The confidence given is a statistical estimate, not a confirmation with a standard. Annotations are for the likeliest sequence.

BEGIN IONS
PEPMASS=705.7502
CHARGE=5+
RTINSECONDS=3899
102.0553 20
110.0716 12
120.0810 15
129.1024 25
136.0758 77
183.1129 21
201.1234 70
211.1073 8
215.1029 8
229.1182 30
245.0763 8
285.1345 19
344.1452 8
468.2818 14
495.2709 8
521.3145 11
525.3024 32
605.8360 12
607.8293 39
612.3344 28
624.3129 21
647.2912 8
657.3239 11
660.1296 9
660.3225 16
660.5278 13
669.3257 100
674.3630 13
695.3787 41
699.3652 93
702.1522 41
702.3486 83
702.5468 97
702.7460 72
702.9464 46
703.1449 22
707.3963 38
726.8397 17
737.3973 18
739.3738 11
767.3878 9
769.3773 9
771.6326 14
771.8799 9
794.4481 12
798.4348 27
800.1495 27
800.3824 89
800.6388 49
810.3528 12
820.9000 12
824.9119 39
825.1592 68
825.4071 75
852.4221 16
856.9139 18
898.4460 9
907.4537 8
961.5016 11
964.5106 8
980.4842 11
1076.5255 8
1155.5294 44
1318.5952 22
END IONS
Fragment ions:
669.33,y_10^2
726.84,y_11^2 +D
856.91,y_13^2 +IF
657.32,y_15^3 +EK
660.13,y_26^5
229.12,b_2 +EV
660.32,y_10-H2O^2
211.11,b_2-H2O
769.38,b_13-H2O^2
898.45,b_15-NH3^2
102.06,a_1
201.12,a_2
702.15,prec-H2O^5
702.35,prec-NH3^5
344.15,internal VDE
120.08,imm(F)
136.08,imm(Y)
702.55,prec-NH3^5 isotope
702.75,prec-NH3^5 2nd isotope
702.95,prec-NH3^5 3rd isotope
Possible identities:
#1 EVVDELKQQNKEDEKIFDPDRYQMVIC(cam)R, 60%
Neutral mass: 3523.715 Da

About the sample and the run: The sample comes from Homo sapiens. Sample conditions: extract: whole proteome; method: triplex SILAC (light/medium/heavy), basic reversed-phase fractionation, Q Exactive; silac mix: light DMSO, medium lenalidomide 1 uM, heavy lenalidomide 10 uM; fraction: 06. Protease: trypsin. Ions fragmented via HCD.